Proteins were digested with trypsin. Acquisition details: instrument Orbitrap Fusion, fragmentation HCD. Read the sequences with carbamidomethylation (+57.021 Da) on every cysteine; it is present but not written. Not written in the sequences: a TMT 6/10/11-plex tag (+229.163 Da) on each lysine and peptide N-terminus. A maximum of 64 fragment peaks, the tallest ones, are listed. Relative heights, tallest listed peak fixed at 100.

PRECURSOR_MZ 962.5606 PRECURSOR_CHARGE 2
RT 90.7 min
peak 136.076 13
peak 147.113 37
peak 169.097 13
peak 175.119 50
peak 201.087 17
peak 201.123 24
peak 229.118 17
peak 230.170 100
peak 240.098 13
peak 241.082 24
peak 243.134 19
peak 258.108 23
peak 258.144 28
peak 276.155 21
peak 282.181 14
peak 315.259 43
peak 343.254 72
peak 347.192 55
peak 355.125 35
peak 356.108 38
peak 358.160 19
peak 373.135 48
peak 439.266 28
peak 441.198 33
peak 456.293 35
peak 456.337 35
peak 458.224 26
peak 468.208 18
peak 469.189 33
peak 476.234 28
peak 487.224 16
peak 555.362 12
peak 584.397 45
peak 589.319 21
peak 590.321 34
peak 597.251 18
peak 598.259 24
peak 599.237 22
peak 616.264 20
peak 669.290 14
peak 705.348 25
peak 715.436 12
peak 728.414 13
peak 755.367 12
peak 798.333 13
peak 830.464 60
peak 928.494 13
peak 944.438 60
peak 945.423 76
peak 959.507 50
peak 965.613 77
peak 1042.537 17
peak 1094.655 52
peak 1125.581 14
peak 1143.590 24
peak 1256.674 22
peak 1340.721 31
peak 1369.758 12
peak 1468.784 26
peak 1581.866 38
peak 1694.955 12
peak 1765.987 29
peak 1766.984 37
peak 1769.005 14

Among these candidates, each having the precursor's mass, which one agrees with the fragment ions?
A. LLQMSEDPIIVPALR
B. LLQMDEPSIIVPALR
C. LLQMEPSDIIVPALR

The answer is LLQMDEPSIIVPALR, option B.

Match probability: 99%
Labelled peaks: 175.119 y1 | 456.293 y4 | 555.362 y5 | 965.613 y9 | 1094.655 y10 | 1340.721 y12 | 1468.784 y13 | 1581.866 y14 | 343.254 b1 | 456.337 b2 | 584.397 b3 | 715.436 b4 | 830.464 b5 | 959.507 b6 | 1143.590 b8 | 1256.674 b9 | 1369.758 b10 | 439.266 y4-NH3 | 1125.581 b8-H2O | 315.259 a1 | 282.181 internal PAL | 230.170 whole tag